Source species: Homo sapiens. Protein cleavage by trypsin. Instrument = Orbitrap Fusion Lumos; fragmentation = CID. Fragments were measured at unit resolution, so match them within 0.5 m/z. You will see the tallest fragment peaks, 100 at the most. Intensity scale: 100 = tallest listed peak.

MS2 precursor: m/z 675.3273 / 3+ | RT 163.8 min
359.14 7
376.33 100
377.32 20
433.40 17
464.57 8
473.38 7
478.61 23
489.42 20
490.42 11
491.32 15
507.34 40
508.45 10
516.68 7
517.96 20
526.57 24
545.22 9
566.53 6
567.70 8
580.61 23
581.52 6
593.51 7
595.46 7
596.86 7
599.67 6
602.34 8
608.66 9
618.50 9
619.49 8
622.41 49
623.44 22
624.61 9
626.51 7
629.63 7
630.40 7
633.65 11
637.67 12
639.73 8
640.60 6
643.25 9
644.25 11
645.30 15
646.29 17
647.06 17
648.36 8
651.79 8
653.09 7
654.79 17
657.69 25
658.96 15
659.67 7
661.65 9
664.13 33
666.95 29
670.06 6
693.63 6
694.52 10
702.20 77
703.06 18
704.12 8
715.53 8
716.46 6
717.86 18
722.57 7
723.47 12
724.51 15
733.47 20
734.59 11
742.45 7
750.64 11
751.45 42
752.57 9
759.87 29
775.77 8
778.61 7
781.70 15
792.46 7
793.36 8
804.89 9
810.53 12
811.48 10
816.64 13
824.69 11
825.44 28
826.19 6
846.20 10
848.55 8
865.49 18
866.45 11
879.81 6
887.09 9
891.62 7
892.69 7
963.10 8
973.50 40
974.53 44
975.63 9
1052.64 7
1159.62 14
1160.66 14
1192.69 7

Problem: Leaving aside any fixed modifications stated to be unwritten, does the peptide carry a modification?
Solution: Reportable modification: yes; a TMT 6/10/11-plex tag on the N-terminus and a TMT 6/10/11-plex tag on K12.

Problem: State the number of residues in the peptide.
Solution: The peptide has 12 residues.

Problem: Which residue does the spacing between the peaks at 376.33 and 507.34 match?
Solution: The match is methionine (M): gap 131.01, residue mass 131.04.

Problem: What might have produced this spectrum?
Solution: [TMT6plex]-SMFQSYWNEDMK[TMT6plex]
Chance of being right: 0.99

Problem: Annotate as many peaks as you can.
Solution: 376.33: y1 | 377.32: y1 iso1 | 433.40: y5^2 | 507.34: y2 | 508.45: y2 iso1 | 526.57: y6^2 | 580.61: b7^2 | 595.46: b3 | 622.41: y3 | 623.44: y3 iso1 | 702.20: b9^2 | 715.53: y9^2 | 723.47: b4 | 733.47: y4-18 | 734.59: y4-18 iso1 | 751.45: y4 | 752.57: y4 iso1 | 792.46: b5-18 | 810.53: b5 | 848.55: y5-17 | 865.49: y5 | 866.45: y5 iso1 | 973.50: b6 | 1159.62: b7